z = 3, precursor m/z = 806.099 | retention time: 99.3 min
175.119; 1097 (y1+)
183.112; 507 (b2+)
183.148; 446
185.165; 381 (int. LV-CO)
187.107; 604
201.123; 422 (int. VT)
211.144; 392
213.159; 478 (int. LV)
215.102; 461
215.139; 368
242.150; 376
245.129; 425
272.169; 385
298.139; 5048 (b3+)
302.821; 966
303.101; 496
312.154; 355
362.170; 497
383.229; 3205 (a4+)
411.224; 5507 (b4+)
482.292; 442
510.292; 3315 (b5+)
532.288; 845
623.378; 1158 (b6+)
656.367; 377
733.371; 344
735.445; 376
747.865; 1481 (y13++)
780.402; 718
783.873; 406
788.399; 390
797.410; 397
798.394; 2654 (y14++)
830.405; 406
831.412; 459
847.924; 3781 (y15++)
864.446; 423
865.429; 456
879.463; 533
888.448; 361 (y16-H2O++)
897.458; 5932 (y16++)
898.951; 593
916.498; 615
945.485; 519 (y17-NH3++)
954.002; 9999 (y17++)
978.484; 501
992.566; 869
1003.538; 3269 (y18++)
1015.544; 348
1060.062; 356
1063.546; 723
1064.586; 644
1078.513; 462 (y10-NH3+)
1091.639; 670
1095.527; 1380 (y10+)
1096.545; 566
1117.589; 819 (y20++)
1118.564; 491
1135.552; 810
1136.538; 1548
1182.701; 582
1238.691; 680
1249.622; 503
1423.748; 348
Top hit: [Delta:H(2)C(2)]-VGDLVIVVTGWRPGSGYTNIMR (very likely, 85%)
Cleavages seen: 10 of 21
Protein match: Pyruvate kinase PKLR (Pklr, P53657)
Residues: 548-569
Taxon: Mus musculus
Neutral mass: 2415.275 Da

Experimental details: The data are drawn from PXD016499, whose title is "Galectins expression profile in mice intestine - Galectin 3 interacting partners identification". The sample comes from Mus musculus. Sample conditions: strain: C57BL/6; material: jejunum enterocytes. The protease here was trypsin. MS/MS fragmentation: HCD.